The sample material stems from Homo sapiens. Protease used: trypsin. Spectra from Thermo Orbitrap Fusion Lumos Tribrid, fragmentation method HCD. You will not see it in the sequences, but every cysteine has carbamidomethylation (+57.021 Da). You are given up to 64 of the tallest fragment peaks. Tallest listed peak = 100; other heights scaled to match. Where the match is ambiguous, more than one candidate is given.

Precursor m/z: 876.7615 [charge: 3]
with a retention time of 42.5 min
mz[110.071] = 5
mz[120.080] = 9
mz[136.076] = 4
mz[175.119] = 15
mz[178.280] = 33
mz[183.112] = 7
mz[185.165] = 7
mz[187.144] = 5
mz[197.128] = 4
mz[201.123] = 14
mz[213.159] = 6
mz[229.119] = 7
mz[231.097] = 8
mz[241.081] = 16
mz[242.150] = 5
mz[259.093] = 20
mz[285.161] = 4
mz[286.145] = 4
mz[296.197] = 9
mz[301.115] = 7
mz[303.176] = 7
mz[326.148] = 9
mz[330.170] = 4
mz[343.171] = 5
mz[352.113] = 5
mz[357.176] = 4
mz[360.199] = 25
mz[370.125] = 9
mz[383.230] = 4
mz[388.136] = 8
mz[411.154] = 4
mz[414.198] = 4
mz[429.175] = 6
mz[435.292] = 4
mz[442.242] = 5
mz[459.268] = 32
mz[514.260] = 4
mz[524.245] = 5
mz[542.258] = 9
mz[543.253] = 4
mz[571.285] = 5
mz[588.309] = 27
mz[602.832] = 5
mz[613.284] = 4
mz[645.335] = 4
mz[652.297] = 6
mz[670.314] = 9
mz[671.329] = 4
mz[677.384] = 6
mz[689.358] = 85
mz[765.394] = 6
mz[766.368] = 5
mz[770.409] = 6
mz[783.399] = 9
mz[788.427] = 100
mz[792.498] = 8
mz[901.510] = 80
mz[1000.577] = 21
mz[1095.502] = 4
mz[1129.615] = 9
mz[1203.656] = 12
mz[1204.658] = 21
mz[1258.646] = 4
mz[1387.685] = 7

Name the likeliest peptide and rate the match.
GALN[Deamidated]GQGALNSQEEEEVIVTEVGQR [0.98]

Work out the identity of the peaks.
175.119 y1
303.176 y2
360.199 y3
459.268 y4
588.309 y5
689.358 y6
788.427 y7
901.510 y8
1000.577 y9
1129.615 y10
242.150 b3
357.176 b4
414.198 b5
542.258 b6
670.314 b8
783.399 b9
343.171 y3-NH3
442.242 y4-NH3
571.285 y5-NH3
770.409 y7-H2O
524.245 b6-H2O
652.297 b8-H2O
765.394 b9-H2O
766.368 b9-NH3
1095.502 b12-NH3
514.260 a6
183.112 VT-H2O internal
185.165 VI-CO internal
201.123 VT internal
213.159 VI internal
229.119 LN[Deamidated] internal
231.097 TE internal
241.081 EE-H2O internal
259.093 EE internal
301.115 N[Deamidated]GQ internal
370.125 EEE-H2O internal
388.136 EEE internal

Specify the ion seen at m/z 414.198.
m/z 414.198 corresponds to b5, i.e. the first 5 residues (GALNG), charge 1+.